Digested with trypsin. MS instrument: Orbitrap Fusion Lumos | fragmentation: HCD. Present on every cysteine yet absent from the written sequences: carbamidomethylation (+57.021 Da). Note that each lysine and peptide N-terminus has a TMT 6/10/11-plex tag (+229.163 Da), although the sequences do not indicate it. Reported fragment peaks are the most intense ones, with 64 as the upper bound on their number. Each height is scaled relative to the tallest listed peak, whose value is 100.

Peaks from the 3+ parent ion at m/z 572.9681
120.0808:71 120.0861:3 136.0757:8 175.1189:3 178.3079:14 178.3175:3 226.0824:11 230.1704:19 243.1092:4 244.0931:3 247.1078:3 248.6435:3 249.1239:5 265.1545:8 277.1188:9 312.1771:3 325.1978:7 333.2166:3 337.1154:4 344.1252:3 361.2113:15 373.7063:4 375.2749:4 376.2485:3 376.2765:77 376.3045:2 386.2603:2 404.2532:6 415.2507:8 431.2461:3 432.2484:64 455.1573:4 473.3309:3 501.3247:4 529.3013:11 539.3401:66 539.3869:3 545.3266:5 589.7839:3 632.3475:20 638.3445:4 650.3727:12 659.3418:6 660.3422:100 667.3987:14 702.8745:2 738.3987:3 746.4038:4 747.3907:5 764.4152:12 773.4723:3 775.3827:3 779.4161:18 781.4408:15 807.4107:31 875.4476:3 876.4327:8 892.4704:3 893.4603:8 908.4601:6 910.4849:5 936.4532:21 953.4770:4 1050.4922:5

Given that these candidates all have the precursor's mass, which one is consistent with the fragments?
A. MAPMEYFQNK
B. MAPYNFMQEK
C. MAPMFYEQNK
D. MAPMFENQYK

Answer: D

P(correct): 0.99
Fragment assignments: imm F at 120.0808, imm Y at 136.0757, internal EN-18 at 226.0824, intact tag at 230.1704, internal NQ at 243.1092, internal EN at 244.0931, internal FE-28 at 249.1239, internal FE at 277.1188, a1 at 333.2166, b1 at 361.2113, y1 at 376.2765, a2 at 404.2532, b2 at 432.2484, b3 at 529.3013, y2 at 539.3401, a4 at 632.3475, y3-17 at 650.3727, b4 at 660.3422, y3 at 667.3987, y4-17 at 764.4152, a5 at 779.4161, y4 at 781.4408, b5 at 807.4107, y5-18 at 892.4704, y5-17 at 893.4603, a6 at 908.4601, y5 at 910.4849, b6 at 936.4532, b7 at 1050.4922